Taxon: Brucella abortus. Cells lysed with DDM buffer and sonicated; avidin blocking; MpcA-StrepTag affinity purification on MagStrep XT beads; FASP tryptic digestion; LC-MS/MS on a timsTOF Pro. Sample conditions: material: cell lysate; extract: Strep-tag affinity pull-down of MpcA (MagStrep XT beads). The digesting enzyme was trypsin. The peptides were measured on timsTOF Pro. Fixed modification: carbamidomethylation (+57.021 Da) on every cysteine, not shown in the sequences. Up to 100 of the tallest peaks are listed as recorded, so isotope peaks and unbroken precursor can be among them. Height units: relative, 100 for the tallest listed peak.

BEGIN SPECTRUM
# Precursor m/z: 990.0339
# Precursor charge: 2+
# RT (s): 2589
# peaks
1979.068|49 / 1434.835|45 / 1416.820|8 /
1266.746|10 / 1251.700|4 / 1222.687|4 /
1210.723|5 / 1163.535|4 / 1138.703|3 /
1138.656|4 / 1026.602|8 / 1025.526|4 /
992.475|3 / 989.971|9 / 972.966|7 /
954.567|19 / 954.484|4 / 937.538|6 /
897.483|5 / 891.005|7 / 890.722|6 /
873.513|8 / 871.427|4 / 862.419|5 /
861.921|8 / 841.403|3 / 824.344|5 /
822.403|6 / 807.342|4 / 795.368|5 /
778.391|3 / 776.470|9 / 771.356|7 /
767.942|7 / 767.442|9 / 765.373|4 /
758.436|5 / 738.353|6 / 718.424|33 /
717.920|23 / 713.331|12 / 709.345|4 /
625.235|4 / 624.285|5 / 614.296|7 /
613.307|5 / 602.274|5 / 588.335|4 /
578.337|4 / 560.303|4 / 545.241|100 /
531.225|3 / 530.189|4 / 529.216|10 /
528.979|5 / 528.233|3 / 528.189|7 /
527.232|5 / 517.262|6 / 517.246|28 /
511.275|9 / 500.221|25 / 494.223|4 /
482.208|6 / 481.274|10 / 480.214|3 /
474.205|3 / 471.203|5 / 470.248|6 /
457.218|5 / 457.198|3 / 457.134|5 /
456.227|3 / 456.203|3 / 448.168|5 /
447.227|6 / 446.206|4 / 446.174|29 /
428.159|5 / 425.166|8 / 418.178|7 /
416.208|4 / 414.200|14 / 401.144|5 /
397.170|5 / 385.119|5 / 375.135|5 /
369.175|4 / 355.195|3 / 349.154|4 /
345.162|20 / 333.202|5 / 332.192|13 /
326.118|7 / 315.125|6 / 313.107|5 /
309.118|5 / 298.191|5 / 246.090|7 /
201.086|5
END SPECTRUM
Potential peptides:
1) AEMNVPAGAIAPVVVLDANK [99%]
Formula: C87H147N23O27S; Calculated mass: 1978.0557 Da; Intensity explained: 56%; Bonds covered: 11 of 19; Protein: Valine--tRNA ligase (valS, Q57DG5); Location: 772-791; Taxon: Brucella abortus; Neutral mass: 1978.053 Da; Stretches of unproven order: A1-E2, M3-N4, P6-A7, G8-A9, P12-V13, A18-K20
Assigned peaks:
m/z 545.241: b5
m/z 1979.068: prec
m/z 1434.835: y15
m/z 718.424: y15(2+)+i
m/z 446.174: b4
m/z 517.246: a5
m/z 717.920: y15(2+)
m/z 345.162: MNV internal
m/z 954.567: y9
m/z 414.200: LDAN internal
m/z 332.192: y3
m/z 713.331: b7
m/z 1266.746: y13
m/z 767.442: y16(2+)
m/z 1416.820: y15-H2O
m/z 418.178: a4
m/z 767.942: y16(2+)+i
m/z 937.538: y9-NH3
m/z 447.227: y4
m/z 527.232: b5-H2O
m/z 428.159: b4-H2O
m/z 758.436: y7
m/z 624.285: b6-H2O
m/z 201.086: b2
m/z 375.135: EMN internal
m/z 560.303: y5
m/z 1025.526: b11
m/z 954.484: b10
m/z 474.205: EMNV internal
m/z 1138.703: y11
m/z 528.233: b5-H2O+i
m/z 841.403: b9